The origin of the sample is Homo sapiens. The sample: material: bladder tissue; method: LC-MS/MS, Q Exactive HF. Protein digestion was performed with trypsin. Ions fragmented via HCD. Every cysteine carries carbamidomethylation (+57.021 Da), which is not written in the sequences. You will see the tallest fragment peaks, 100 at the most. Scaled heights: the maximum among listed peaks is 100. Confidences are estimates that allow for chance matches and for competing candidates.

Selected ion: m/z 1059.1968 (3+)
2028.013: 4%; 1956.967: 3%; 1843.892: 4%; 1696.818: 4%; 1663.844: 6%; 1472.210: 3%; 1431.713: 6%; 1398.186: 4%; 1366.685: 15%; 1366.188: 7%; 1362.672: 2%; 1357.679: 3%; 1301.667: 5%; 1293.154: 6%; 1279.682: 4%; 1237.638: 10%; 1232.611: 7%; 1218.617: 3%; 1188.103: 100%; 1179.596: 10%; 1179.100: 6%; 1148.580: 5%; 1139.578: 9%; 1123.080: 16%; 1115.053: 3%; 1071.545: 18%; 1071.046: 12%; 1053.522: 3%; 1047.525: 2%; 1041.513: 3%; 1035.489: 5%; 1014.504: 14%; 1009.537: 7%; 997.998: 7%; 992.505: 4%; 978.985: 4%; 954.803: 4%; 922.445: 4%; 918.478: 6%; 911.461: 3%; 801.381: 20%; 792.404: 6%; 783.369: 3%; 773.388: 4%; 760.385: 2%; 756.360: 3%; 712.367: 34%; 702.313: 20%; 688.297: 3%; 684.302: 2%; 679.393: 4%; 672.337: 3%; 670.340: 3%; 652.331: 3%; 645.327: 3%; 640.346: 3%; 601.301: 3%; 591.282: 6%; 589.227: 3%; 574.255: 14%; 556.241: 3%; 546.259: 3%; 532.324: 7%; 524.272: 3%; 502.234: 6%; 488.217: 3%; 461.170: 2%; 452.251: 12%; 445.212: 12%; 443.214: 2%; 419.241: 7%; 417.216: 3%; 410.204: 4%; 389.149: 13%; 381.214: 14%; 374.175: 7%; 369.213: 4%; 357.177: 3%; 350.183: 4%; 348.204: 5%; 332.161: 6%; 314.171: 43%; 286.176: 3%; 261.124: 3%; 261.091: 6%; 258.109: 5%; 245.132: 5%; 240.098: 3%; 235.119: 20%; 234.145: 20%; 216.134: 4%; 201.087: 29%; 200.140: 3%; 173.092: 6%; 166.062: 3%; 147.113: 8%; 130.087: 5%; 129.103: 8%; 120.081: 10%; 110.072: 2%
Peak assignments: 110.07 = immonium H | 120.08 = immonium F | 129.10 = y1-H2O | 130.09 = y1-NH3 | 147.11 = y1 | 173.09 = a2 | 201.09 = b2 | 216.13 = y2-H2O | 234.15 = y2 | 235.12 = int PH | 240.10 = int EQ-H2O | 245.13 = int LM | 258.11 = int EQ | 261.09 = int ME | 261.12 = int PY | 286.18 = a3 | 314.17 = b3 | 332.16 = int PYA | 348.20 = int PHI | 357.18 = int EQV | 374.18 = int ELM | 381.21 = y3 | 389.15 = int MEQ | 417.22 = a4 | 419.24 = int PHIA | 445.21 = b4 | 452.25 = y4 | 488.22 = int MEQV | 502.23 = int LMEQ | 532.32 = int PHIAL | 546.26 = a5 | 556.24 = b5-H2O | 574.26 = b5 | 601.30 = b11-H2O^2 | 640.35 = y11^2 | 679.39 = int PHIALF | 684.30 = b6-H2O | 702.31 = b6 | 712.37 = y6 | 760.39 = y13-NH3^2 | 773.39 = a7 | 783.37 = b7-H2O | 801.38 = b7 | 922.45 = y15^2 | 954.80 = y24^3 | 978.99 = y16^2 | 992.51 = y9-NH3 | 1009.54 = y9 | 1014.50 = y17^2 | 1035.49 = b9 | 1053.52 = parent-NH3^3 | 1071.05 = y18^2 | 1071.55 = y18^2 13C | 1139.58 = y19^2 | 1148.58 = b10 | 1179.10 = y20-H2O^2 | 1179.60 = y20-NH3^2 | 1188.10 = y20^2 | 1232.61 = b21^2 | 1237.64 = y21^2 | 1279.68 = y11 | 1293.15 = y22-NH3^2 | 1301.67 = y22^2 | 1357.68 = y23-NH3^2 | 1362.67 = b23^2 | 1366.19 = y23^2 | 1366.69 = y23^2 13C | 1398.19 = b24^2 | 1431.71 = y24^2 | 1696.82 = y14 | 1843.89 = y15 | 1956.97 = y16 | 2028.01 = y17
Matches:
* AELMEQVPHIALFCQENRPSIPYAFSK (firm)
PTMs: only the fixed ones
Error: +1.7 ppm
Bond coverage: 19 of 26
Neutral mass: 3174.569 Da